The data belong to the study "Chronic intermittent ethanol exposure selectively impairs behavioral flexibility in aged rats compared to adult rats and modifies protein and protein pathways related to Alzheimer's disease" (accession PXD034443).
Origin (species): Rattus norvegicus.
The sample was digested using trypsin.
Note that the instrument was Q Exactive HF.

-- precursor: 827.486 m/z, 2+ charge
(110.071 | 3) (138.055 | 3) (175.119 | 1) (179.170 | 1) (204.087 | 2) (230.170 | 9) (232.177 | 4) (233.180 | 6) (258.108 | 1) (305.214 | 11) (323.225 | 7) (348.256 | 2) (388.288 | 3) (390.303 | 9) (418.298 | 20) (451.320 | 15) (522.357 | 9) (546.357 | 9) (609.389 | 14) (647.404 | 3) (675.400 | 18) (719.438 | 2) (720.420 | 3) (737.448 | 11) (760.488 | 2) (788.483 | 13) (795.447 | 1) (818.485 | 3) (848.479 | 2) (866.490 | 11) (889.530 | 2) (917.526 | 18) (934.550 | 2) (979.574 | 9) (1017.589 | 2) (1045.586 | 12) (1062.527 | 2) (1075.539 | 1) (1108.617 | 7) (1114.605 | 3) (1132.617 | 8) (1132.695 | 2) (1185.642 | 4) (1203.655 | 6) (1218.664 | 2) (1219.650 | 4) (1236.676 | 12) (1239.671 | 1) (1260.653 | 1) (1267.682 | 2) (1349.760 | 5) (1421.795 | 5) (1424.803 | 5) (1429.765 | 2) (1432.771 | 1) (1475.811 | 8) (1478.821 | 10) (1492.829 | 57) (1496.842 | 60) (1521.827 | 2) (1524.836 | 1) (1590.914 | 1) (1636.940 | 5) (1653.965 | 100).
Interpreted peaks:
258.11  internal QE
305.21  intact tag
390.30  a1
418.30  b1
451.32  y1
522.36  y2
546.36  b2
609.39  y3
647.40  a3
675.40  b3
719.44  y4-H2O
720.42  y4-NH3
737.45  y4
760.49  a4
788.48  b4
818.49  parent-H2O²⁺
848.48  y5-H2O
866.49  y5
889.53  a5
917.53  b5
979.57  y6
1017.59  a6
1045.59  b6
1108.62  y7
1114.61  b7-H2O
1132.62  b7
1185.64  b8-H2O
1203.66  b8
1218.66  y8-H2O
1219.65  y8-NH3
1236.68  y8
1653.97  parent
Rank 1: (+304.21)-IQELEQSAK(+304.21) [confident]
Chemical formula: C60[13C]14H126N14[15N]4O23 | Share of listed intensity explained: 62% | Bonds covered: 8 of 8 | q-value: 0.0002 | Neutral mass: 1652.957 Da | Stretches of unproven order: none